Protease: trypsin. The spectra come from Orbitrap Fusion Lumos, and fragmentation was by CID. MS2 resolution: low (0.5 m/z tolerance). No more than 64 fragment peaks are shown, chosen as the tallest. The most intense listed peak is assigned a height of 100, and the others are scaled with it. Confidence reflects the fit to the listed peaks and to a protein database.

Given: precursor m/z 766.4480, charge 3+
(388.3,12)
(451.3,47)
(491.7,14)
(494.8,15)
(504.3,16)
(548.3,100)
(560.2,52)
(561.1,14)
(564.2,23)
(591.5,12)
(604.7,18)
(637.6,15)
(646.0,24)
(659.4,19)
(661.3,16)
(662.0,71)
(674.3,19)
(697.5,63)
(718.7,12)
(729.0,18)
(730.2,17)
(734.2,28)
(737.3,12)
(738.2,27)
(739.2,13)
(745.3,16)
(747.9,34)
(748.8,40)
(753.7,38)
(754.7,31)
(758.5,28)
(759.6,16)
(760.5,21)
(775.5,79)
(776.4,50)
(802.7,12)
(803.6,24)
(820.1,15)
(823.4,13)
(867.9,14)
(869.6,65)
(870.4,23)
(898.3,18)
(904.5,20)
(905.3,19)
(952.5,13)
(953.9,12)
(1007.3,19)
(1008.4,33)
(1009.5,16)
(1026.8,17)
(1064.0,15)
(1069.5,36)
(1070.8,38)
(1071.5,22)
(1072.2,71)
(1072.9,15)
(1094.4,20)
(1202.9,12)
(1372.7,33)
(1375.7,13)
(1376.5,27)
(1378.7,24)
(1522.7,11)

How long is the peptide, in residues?
12 residues in total.

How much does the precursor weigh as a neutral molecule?
M = (m/z − 1.00728) × 3 = 2296.322 Da.

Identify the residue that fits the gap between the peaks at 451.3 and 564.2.
The step is 112.9; leucine or isoleucine (L/I) has residue mass 113.1 and matches it.

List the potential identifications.
(tmtpro)-K(tmtpro)ENDLNAEPNLK(tmtpro) (0.99)

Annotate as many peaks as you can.
388.3 = y4^2+, 451.3 = y1, 548.3 = b4^2+, 564.2 = y2, 659.4 = y9^2+, 662.0 = b6^2+, 697.5 = b7^2+, 758.5 = y4-NH3, 759.6 = y4-NH3 13C, 760.5 = parent-H2O^3+, 775.5 = y4, 776.4 = y4 13C, 867.9 = b10^2+, 904.5 = y5, 952.5 = a3, 1202.9 = y8, 1522.7 = b8

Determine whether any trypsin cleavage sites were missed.
1 skipped, after K1.

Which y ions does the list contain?
y1, y2, y4, y5, y8 and y9.